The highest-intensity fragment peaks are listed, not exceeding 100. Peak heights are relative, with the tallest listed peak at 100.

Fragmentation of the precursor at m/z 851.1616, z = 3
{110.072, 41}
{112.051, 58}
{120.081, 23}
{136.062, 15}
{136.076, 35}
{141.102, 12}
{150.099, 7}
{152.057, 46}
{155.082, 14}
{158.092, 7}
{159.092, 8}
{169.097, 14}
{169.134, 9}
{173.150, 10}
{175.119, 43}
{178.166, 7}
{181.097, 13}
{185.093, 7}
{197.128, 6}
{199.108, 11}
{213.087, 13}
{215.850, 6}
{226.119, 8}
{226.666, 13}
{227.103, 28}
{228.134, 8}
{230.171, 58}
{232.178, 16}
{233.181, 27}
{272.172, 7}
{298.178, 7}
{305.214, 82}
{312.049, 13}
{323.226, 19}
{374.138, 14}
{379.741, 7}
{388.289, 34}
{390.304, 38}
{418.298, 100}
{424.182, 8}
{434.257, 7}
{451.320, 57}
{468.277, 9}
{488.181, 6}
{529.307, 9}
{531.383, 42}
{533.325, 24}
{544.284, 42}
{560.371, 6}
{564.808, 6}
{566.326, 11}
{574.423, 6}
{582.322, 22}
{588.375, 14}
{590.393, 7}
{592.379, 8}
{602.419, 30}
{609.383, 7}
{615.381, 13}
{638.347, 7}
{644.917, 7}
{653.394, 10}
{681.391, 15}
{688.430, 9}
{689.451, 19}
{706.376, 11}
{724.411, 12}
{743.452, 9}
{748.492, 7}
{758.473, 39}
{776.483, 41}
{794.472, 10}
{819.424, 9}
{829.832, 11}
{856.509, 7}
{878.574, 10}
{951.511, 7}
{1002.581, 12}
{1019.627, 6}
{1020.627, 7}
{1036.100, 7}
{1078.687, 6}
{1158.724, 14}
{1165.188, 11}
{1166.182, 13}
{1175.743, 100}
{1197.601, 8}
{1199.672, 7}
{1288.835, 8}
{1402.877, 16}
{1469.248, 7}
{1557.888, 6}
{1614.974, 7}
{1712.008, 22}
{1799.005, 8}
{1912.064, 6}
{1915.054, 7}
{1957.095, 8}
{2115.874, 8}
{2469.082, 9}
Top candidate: [TMTpro]-IIASSPEM[Oxidation]NLPTVSALRK[TMTpro]
ID confidence: 99%
Modifications: a TMTpro tag on the N-terminus, oxidation on M8 and a TMTpro tag on K18 | Molecular formula: C100[13C]14H197N25[15N]4O33S | Theoretical neutral mass: 2550.4700 Da | Error: -2.8 ppm | Explained intensity: 41% | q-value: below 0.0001 | Species: Homo sapiens | Residues the ladder does not order: P6-E7, T12-V13, S14-R17
Interpreted peaks: 298.18 int(PTV); 305.21 whole tag; 374.14 int(PEM[Oxidation]); 390.30 a1; 418.30 b1; 451.32 y1; 488.18 int(PEM[Oxidation]N); 531.38 b2; 574.42 a3; 588.38 y8^2; 590.39 y2-NH3; 602.42 b3; 644.92 y9^2; 689.45 b4; 748.49 a5; 758.47 b5-H2O; 776.48 b5; 829.83 parent-CH4SO^3; 878.57 y5; 1002.58 b7; 1078.69 y7; 1158.72 y8-NH3; 1175.74 y8; 1288.84 y9; 1402.88 y10; 1712.01 y13-CH4SO; 1957.10 y16-CH4SO

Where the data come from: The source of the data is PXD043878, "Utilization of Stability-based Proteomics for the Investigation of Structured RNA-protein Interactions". The material is from Homo sapiens. LNCaP nuclear lysates treated with RNA ligands; SPROX, TPP or triple helix pulldown; iFASP digestion, TMT 16-plex labelling, offline C18 cleanup; LC-MS/MS on Orbitrap Exploris 480. Sample details: strain: LNCaP; material: nuclear lysate. Digestion: trypsin. Mass spectrometer: Orbitrap Exploris 480. Fragmentation method: HCD.